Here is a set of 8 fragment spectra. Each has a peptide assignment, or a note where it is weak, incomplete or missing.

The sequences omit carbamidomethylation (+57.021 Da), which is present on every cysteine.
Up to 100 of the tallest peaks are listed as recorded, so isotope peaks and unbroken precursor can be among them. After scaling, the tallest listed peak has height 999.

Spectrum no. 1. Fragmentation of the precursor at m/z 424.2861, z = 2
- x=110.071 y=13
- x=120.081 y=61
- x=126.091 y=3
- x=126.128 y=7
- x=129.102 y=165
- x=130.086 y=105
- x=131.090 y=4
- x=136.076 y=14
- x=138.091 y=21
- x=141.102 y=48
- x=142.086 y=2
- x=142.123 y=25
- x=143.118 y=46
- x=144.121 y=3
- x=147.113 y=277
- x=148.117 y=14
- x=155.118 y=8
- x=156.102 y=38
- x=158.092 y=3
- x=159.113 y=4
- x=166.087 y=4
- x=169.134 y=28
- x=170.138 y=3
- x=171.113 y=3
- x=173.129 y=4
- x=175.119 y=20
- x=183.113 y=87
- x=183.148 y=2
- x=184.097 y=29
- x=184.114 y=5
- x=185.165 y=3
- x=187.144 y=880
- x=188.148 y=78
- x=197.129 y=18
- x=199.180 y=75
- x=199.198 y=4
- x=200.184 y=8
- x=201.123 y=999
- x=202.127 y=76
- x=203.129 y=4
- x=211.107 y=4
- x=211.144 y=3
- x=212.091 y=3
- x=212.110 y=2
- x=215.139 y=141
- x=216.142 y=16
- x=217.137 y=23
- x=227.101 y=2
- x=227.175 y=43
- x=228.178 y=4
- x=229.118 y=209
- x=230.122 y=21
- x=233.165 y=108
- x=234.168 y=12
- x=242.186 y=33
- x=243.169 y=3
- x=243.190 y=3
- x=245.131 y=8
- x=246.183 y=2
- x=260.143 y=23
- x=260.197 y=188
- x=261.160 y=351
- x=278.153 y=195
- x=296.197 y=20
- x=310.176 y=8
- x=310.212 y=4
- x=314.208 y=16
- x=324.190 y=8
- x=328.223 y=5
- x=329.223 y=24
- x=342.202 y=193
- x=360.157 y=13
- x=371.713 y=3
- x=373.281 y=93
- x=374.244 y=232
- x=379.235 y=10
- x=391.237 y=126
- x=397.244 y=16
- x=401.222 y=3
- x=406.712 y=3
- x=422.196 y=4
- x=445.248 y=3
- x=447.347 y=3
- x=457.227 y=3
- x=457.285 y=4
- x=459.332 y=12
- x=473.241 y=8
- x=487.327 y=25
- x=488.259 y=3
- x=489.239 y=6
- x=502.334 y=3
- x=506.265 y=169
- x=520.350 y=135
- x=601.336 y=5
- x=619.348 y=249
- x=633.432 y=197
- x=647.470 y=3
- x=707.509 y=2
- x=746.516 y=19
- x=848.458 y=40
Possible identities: unidentified
Precursor neutral mass: 846.558 Da

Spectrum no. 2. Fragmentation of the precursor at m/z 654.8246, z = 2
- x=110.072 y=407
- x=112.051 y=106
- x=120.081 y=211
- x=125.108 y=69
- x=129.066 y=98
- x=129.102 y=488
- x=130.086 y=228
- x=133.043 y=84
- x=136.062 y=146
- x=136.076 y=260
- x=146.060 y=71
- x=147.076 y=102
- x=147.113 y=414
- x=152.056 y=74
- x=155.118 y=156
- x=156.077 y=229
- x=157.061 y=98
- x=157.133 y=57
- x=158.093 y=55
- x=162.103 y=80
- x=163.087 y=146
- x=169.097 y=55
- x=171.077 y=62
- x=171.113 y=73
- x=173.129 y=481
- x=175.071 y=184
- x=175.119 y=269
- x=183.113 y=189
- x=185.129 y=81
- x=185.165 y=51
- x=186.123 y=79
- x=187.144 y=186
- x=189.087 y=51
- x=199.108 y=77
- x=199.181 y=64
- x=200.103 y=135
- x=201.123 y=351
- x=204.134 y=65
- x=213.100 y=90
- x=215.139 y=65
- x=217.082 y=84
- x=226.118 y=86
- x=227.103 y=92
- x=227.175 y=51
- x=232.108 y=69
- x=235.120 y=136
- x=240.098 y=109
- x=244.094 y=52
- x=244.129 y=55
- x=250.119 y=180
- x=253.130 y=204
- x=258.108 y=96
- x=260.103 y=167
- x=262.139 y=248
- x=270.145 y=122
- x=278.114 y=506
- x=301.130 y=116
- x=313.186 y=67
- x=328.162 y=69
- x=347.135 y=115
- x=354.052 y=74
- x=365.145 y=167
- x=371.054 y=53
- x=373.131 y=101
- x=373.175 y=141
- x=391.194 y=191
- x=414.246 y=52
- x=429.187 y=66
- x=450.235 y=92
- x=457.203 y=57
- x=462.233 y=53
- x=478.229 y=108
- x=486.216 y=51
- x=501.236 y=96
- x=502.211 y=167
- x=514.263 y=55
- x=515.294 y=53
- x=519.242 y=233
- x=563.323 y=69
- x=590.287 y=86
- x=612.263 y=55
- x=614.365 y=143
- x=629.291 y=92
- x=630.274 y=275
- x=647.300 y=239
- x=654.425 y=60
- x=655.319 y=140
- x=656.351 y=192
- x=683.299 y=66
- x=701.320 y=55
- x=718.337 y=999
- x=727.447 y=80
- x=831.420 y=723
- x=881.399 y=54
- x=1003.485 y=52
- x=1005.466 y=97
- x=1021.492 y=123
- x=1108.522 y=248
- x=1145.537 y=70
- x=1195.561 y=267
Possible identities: not identified
Precursor neutral mass: 1307.635 Da

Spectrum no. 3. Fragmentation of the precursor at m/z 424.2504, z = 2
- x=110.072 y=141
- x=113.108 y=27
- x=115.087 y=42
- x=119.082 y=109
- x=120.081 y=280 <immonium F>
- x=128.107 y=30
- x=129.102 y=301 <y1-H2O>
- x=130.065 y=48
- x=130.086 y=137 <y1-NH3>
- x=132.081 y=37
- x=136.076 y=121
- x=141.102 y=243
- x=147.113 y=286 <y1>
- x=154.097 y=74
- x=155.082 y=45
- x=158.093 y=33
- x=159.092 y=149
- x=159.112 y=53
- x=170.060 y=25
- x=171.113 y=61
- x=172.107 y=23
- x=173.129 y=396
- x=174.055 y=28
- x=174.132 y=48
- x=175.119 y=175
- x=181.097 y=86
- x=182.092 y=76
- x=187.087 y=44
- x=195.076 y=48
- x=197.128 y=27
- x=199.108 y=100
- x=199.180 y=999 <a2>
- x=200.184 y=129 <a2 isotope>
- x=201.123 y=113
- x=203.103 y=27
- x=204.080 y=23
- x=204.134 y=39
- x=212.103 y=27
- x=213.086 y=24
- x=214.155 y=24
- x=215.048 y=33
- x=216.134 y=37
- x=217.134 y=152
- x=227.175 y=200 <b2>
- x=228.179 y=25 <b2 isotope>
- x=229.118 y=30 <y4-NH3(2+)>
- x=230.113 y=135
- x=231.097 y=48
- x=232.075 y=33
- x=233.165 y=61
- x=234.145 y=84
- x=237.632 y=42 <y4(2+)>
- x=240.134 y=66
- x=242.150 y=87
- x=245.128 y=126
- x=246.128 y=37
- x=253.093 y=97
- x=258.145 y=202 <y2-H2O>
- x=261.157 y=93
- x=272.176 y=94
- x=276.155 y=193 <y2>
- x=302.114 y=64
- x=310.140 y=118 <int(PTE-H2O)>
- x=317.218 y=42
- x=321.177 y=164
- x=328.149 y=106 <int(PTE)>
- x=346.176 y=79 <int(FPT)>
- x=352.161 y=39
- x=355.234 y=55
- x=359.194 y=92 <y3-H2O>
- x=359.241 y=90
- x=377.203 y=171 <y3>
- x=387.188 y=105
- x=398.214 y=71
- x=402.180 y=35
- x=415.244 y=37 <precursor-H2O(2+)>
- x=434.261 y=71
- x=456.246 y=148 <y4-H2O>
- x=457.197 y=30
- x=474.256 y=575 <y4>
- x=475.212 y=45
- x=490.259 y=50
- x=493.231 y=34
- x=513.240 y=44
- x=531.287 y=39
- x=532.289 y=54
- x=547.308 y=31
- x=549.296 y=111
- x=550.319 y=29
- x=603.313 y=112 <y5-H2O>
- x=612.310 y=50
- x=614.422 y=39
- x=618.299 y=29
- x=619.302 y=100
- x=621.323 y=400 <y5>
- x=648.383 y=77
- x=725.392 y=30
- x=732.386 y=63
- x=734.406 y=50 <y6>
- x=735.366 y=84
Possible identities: {"IIFPTEK": 0.90, "LLFPTEK": 0.05}
The I/L forms fit the peaks equally well.
Modifications: none
Chemical formula: C41H66N8O11
Precursor neutral mass: 846.486 Da
Residues the ladder does not order: none

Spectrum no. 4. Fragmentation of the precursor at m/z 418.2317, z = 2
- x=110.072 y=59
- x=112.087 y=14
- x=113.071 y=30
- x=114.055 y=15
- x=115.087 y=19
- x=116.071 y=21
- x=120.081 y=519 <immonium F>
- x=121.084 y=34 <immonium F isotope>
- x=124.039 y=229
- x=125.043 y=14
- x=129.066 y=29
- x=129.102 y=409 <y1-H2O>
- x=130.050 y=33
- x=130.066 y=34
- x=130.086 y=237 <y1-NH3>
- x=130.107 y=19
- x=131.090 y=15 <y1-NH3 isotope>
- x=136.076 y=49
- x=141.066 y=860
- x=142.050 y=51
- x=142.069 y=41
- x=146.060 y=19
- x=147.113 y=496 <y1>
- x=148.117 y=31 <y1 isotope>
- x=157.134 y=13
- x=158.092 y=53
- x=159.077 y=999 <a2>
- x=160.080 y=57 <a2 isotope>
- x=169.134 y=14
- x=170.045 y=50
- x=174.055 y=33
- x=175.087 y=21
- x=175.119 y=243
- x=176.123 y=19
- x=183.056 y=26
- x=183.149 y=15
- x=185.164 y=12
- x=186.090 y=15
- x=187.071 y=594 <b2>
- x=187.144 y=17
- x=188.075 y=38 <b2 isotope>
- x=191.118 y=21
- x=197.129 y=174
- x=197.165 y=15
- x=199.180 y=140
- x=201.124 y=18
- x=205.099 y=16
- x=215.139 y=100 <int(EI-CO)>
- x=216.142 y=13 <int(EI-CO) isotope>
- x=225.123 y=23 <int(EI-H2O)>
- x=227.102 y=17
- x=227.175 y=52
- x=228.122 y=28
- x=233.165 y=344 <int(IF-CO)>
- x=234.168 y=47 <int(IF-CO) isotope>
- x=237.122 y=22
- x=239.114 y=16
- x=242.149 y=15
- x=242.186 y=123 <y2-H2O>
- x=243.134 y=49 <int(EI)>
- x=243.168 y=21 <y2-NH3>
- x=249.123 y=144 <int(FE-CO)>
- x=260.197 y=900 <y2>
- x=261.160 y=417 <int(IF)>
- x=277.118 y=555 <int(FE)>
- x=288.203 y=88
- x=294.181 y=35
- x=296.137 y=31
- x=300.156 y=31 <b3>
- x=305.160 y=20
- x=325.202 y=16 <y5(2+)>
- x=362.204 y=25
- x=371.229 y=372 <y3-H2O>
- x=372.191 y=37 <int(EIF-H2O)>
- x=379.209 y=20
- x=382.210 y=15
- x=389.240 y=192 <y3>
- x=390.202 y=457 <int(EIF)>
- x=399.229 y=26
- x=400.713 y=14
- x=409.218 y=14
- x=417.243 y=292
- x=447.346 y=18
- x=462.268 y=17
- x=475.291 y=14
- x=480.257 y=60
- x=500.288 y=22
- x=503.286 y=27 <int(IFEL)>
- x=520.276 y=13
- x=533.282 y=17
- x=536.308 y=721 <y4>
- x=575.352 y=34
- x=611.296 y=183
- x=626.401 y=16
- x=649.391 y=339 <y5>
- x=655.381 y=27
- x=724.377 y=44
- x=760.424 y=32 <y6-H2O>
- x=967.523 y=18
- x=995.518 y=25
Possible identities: {"GEIFELK": 0.70}
Precursor neutral mass: 834.449 Da

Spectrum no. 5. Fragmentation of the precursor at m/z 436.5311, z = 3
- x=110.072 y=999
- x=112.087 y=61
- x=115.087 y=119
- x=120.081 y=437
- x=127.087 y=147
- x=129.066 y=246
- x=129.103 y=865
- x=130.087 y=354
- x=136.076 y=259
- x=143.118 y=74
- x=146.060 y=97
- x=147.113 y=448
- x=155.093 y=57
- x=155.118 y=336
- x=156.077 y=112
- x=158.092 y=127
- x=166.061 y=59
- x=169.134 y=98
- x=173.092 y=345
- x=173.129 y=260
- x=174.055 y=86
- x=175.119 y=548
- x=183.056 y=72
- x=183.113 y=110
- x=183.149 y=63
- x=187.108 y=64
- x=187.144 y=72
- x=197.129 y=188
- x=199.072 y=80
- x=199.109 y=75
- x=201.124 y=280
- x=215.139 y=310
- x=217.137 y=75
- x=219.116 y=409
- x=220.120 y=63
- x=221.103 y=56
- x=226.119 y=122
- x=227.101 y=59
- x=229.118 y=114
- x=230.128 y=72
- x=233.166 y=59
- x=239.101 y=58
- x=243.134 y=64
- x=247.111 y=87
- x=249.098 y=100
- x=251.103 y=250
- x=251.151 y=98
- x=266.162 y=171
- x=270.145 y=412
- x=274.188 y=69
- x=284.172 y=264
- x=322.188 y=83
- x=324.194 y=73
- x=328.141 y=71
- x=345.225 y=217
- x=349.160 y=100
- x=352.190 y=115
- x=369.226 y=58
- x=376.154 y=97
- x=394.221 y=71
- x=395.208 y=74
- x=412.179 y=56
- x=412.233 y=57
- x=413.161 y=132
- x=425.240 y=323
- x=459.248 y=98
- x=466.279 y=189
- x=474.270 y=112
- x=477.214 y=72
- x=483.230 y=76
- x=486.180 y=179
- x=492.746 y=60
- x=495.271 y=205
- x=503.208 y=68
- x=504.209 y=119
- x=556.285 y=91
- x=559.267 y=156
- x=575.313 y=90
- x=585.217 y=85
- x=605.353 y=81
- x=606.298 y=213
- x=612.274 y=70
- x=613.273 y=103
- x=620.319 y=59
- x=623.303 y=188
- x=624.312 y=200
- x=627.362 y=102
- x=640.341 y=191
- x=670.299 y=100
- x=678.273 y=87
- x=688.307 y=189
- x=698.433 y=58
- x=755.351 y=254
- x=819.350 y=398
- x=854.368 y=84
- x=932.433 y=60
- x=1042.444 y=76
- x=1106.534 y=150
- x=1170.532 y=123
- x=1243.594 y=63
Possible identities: no peptide assigned
Precursor neutral mass: 1306.571 Da

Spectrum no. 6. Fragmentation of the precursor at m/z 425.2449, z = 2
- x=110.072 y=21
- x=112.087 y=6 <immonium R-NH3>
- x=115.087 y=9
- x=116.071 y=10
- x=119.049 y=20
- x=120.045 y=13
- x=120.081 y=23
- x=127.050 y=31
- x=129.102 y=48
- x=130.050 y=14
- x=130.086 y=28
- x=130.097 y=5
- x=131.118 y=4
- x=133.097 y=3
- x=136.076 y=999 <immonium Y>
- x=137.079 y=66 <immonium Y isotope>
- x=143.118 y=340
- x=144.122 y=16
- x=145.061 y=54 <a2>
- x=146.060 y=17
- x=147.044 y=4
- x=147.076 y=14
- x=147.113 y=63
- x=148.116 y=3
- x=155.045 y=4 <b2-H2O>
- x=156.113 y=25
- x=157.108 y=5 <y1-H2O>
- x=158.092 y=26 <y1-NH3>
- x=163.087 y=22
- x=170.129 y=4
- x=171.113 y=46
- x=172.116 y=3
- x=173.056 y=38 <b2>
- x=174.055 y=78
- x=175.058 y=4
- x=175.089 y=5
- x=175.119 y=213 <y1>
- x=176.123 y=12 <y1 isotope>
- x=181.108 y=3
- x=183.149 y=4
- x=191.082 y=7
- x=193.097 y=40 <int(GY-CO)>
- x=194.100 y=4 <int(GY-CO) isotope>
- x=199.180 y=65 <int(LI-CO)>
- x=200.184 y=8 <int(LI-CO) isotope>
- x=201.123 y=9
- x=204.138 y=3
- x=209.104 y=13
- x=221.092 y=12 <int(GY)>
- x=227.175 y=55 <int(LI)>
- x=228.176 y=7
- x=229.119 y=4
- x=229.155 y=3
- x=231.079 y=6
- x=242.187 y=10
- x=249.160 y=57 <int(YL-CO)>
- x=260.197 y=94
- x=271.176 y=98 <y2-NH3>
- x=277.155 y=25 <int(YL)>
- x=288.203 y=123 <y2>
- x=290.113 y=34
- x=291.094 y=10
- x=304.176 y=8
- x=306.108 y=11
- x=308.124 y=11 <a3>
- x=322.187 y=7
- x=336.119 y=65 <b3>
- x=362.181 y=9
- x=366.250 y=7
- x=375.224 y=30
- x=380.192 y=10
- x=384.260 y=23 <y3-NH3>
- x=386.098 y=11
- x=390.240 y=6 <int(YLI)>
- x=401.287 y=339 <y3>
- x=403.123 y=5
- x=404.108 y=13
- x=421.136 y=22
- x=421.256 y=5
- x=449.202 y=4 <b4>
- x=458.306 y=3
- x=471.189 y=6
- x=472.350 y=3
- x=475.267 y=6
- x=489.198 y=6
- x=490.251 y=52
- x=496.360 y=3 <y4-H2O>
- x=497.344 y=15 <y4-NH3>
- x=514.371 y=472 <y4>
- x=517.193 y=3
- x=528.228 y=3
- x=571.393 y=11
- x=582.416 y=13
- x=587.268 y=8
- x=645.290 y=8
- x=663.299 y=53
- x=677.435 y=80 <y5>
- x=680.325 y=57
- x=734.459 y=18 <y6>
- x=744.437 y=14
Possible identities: {"DGYLIIR": 0.95}
Modifications: none
Chemical formula: C39H64N10O11
Precursor neutral mass: 848.475 Da
Residues the ladder does not order: none

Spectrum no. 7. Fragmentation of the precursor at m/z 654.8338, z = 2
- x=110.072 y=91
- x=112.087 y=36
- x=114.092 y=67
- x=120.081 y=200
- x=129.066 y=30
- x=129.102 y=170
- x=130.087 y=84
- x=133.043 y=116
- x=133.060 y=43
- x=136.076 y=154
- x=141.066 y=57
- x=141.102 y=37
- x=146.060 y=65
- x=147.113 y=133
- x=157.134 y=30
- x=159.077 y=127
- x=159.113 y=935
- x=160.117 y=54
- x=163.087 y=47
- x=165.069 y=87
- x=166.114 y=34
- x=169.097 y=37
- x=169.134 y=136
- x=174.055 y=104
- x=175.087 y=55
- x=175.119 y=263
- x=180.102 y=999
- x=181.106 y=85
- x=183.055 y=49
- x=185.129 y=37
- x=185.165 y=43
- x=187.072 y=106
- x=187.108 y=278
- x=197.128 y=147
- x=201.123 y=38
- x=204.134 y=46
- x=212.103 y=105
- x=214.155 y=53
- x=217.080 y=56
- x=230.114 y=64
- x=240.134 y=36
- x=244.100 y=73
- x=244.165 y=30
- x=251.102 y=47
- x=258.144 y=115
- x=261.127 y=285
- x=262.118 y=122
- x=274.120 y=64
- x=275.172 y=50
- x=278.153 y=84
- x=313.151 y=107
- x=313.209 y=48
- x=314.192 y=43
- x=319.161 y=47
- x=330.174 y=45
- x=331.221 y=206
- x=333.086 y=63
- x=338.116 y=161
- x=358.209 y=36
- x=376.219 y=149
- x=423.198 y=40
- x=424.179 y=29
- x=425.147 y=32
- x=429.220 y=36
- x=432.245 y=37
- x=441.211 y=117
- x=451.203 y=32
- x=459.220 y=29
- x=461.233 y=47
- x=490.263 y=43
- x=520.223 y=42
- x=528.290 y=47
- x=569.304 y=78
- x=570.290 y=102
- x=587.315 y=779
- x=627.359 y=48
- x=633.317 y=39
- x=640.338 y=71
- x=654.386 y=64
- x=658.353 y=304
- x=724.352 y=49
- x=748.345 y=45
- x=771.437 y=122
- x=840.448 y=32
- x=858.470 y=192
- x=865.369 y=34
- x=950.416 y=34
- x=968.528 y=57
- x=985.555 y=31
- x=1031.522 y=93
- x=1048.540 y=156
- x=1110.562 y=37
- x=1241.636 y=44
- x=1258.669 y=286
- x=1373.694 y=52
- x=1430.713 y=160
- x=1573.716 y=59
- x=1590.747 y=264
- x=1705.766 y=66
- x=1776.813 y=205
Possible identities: unidentified
Precursor neutral mass: 1307.653 Da

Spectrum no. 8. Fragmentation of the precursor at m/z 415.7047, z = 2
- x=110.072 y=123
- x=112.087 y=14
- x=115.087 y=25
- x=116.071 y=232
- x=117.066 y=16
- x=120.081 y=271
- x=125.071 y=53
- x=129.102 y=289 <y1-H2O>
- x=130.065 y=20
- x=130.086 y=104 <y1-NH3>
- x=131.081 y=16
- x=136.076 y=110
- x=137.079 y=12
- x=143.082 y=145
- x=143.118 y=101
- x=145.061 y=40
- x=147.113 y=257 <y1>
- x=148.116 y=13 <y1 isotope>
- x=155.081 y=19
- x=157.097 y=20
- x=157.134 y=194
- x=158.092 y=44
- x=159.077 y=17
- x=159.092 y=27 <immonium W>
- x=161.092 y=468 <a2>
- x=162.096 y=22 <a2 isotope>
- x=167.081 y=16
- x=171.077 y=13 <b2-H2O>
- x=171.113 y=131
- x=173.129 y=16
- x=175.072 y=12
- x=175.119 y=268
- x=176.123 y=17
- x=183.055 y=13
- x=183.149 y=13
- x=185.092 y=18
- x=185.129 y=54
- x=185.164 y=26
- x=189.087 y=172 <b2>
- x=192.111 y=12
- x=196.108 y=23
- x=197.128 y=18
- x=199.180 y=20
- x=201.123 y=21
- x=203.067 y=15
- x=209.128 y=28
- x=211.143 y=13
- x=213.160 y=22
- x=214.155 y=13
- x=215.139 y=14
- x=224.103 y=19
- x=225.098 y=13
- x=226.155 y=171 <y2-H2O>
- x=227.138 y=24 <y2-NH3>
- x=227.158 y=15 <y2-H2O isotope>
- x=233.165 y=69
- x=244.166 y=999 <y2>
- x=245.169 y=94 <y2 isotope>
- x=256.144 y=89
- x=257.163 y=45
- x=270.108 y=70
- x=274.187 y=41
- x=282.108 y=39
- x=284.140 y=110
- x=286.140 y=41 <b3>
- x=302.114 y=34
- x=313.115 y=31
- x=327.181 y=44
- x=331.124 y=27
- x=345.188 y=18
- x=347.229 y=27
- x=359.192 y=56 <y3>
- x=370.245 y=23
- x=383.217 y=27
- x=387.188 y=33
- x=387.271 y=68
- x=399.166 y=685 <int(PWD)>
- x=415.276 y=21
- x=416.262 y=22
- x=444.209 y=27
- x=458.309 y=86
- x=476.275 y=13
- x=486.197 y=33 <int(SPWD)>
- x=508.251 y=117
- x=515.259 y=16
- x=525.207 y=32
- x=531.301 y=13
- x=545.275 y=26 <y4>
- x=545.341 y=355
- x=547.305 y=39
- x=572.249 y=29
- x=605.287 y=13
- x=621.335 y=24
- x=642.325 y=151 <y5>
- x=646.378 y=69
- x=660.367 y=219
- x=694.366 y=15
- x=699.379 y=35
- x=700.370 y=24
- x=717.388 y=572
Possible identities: {"TSPWDPK": 0.80}
Precursor neutral mass: 829.395 Da

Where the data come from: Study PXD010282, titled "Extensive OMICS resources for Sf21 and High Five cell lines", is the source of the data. Species listed for the study: Spodoptera frugiperda and Trichoplusia ni. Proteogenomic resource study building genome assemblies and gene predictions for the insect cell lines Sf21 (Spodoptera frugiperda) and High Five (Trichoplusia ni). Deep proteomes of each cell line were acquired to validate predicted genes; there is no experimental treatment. The proteins underwent trypsin digestion. Fragment peaks have been charge-reduced to 1+ wherever their charge could be determined.